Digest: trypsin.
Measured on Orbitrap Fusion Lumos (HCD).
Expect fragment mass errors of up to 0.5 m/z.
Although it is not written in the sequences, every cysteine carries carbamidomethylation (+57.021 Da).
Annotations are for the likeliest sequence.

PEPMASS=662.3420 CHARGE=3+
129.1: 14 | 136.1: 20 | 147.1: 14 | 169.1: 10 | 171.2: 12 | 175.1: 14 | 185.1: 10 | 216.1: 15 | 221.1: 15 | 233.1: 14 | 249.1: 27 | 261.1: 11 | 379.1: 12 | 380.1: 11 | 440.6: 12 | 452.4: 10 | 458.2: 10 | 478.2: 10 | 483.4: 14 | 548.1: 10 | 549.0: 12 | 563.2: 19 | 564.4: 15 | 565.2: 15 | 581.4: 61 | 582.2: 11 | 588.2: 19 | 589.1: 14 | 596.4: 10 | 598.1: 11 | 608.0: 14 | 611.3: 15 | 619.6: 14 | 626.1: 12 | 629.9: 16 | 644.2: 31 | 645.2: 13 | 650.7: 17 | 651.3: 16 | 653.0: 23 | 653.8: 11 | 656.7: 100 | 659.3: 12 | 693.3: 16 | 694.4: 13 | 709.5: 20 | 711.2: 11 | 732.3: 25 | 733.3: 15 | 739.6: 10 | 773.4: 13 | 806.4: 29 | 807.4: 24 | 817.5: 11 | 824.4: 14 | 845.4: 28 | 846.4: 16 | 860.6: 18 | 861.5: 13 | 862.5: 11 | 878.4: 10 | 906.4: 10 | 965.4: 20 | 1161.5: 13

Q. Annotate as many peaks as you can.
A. 175.1: y(1) +R, 878.4: y(7), 965.4: y(8) +S, 483.4: y(8)++, 1161.5: y(10) +PV, 581.4: y(10)++, 860.6: y(16)++, 711.2: b(7), 824.4: b(8) +L, 644.2: y(5)-H2O, 693.3: b(7)-H2O, 806.4: b(8)-H2O, 452.4: b(9)-H2O++, 249.1: b(2)-NH3 or b(5)++, 598.1: b(6) or b(12)++, 773.4: y(14)++ or y(6)-H2O, 656.7: parent-H2O+++, 645.2: y(5)-H2O iso1

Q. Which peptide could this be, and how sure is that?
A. QHSSGTLLPVSSEKDMIR 99%

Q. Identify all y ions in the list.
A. y1, y7, y8, y10 and y16.

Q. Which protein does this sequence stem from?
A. Exocyst complex component 1 (Exoc1, Q8R3S6), residues 563 to 580.

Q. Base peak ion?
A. m/z 656.7, ion parent-H2O+++, the whole peptide after loss of water.